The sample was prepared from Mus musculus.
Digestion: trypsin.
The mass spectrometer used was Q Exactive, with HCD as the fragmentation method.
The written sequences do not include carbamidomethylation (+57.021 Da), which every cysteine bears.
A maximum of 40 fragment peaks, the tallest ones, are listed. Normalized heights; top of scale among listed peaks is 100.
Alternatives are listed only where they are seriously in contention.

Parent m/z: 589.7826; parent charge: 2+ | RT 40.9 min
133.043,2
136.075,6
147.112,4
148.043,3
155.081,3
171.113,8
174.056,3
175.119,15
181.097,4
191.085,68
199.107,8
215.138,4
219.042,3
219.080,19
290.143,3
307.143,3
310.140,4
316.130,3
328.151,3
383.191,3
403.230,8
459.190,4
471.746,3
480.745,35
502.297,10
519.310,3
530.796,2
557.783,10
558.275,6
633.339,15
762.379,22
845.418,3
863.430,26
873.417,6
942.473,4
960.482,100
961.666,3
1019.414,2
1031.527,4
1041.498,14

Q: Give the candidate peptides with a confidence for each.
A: M(ox)APTEMVIDR, 99%

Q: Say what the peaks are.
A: b2-CH4SO+ (155.081), int PT-CO (171.113), y1+ (175.119), int PT-H2O (181.097), a2+ (191.085), int PT (199.107), b2+ (219.080), y2+ (290.143), int PTE-H2O (310.140), b3+ (316.130), int PTE (328.151), y3+ (403.230), int PTEM (459.190), y8++ (480.745), y4+ (502.297), precursor-CH4SO++ (557.783), y5+ (633.339), y6+ (762.379), y7-H2O+ (845.418), y7+ (863.430), y8-H2O+ (942.473), y8+ (960.482), y9+ (1031.527)

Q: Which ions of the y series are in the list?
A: y1, y2, y3, y4, y5, y6, y7, y8 and y9.

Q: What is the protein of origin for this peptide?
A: Plasminogen activator inhibitor 1 (Serpine1, P22777), residues 370 to 379.